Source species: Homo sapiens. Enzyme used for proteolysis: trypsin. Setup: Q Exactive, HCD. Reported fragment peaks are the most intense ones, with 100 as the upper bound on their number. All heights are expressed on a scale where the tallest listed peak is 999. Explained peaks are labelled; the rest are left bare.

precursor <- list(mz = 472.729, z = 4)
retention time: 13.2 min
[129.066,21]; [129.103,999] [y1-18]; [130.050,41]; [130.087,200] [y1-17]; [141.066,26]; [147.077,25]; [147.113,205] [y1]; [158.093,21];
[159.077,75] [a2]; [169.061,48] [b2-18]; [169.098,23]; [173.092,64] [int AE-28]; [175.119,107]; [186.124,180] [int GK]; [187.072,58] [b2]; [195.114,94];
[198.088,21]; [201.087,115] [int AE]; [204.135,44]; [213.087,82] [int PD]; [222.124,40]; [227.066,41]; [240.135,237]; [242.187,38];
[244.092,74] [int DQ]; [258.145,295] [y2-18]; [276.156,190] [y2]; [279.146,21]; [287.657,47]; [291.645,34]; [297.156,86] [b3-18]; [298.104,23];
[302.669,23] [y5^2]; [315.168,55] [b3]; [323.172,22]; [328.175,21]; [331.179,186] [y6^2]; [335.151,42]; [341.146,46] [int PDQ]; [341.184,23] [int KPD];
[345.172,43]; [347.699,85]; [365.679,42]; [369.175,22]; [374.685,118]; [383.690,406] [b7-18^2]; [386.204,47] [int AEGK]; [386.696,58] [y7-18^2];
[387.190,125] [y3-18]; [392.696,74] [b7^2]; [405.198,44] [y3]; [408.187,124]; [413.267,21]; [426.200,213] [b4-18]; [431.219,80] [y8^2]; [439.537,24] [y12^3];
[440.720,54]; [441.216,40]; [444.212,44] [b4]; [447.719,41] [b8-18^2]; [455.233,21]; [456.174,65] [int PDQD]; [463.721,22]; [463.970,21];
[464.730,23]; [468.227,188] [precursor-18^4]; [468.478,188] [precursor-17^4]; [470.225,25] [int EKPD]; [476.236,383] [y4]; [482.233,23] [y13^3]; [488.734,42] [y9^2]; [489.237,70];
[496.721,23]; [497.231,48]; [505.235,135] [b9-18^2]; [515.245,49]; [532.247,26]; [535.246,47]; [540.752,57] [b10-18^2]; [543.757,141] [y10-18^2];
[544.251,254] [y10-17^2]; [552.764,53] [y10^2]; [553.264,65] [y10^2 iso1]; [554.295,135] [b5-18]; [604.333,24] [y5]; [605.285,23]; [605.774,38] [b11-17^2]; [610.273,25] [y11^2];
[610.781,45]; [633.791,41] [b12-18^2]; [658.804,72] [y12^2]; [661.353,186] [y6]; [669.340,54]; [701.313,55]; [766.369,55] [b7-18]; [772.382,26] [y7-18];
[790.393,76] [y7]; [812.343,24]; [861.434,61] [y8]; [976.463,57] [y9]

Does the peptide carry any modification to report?
No.

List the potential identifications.
EGKEKPDQDAEGKAEEK
Match probability: 99%
Runners-up: n/a

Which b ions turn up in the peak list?
b2, b3, b4 and b7.

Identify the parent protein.
Brain acid soluble protein 1 (BASP1, P80723), residues 53 to 69.